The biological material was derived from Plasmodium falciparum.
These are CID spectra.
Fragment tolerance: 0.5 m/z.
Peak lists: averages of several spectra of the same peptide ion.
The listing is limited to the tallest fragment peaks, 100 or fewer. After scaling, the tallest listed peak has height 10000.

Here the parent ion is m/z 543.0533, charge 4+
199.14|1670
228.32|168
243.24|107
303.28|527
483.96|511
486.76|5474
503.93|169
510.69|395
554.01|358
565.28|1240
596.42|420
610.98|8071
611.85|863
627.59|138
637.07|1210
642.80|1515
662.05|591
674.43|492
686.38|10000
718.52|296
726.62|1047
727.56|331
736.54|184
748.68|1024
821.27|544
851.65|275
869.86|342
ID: IILHLKEDQLEYLEEKR (prob. 0.99)
Modifications: none; Monoisotopic mass: 2168.1841 Da
Peak assignments:
a2: 199.14
y2: 303.28
y7^2: 483.96
y13^3: 565.28
y14^3: 610.98
y15-18^3 or y15-17^3: 642.80
y10^2: 662.05
y5: 674.43
y16^3: 686.38
b6: 718.52
y11^2: 726.62
b12^2: 748.68
b14^2: 869.86